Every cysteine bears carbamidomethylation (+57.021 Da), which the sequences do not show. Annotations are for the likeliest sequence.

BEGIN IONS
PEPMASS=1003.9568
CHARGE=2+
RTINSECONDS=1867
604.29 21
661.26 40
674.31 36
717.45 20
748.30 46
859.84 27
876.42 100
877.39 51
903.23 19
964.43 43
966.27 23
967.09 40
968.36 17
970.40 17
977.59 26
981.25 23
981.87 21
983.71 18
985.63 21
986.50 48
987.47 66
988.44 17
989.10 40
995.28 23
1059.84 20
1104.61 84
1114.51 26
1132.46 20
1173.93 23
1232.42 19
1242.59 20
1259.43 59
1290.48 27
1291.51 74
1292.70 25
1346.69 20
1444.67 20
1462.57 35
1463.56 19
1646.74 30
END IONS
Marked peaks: 604.29 (y6) | 661.26 (y7) | 717.45 (b7) | 748.30 (y8) | 876.42 (y10) | 877.39 (y10 M+1) | 903.23 (b8) | 1104.61 (y12) | 1114.51 (b10-NH3) | 1242.59 (b12-NH3) | 1259.43 (b12) | 1290.48 (y13) | 1346.69 (b13) | 1444.67 (y15-H2O) | 1462.57 (y15) | 1463.56 (y15 M+1) | 1646.74 (b17)
Leading candidate: DNSLDTAWVEGASGSGVGER (fairly confident, 90%)
Calculated monoisotopic mass: 2005.8977 Da
Precursor mass error: +0.7 ppm
Intensity explained: 48%
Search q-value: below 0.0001
Observed mass: 2005.899 Da

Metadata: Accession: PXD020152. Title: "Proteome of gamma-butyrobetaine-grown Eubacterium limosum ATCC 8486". The sample analysed here came from Eubacterium limosum. The sample: strain: ATCC 8486; genome: CP019962.1; material: cells; treatment: gamma-butyrobetaine as growth substrate; dose: 50 mM; medium: defined anaerobic low salt medium. Protein digestion was performed with trypsin. The instrument in this experiment was Orbitrap Fusion. Low-resolution MS/MS; allow 0.5 m/z on fragment masses.